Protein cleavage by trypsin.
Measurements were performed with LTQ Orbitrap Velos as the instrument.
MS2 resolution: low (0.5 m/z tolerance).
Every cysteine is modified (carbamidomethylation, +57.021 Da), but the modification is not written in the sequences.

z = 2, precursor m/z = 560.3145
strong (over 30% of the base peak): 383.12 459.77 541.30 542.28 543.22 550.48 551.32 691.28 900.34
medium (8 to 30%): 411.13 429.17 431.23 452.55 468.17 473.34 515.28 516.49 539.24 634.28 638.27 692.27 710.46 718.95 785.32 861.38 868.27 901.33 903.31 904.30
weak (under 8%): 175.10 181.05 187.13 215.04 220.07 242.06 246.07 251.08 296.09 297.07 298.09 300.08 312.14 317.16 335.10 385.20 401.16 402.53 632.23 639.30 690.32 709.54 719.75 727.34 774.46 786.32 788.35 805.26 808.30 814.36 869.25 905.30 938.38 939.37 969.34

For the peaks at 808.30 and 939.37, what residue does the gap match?
The gap equals 131.07 and corresponds to methionine (M), which has a residue mass of 131.04.

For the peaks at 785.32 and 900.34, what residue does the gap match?
Taking the difference yields 115.02, in agreement with aspartate (D), residue mass 115.03.

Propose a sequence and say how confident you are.
SK(+4)DFVQVMR(+6)
Confidence: very strong

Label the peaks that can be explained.
181.05  y_1
312.14  y_2
411.13  y_3
539.24  y_4
638.27  y_5
785.32  y_6
900.34  y_7
220.07  b_2
335.10  b_3
808.30  b_7
939.37  b_8
317.16  b_3-H2O
691.28  b_6-H2O
551.32  prec-H2O²⁺
639.30  y_5 iso1
786.32  y_6 iso1
901.33  y_7 iso1

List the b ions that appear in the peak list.
b2, b3, b7 and b8.

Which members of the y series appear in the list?
y1, y2, y3, y4, y5, y6 and y7.

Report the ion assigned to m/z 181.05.
Ion y_1 is the peak at m/z 181.05: the last residue (R), charge 1+.

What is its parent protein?
DNA-dependent protein kinase catalytic subunit (PRKDC, P78527), residues 2417 to 2425.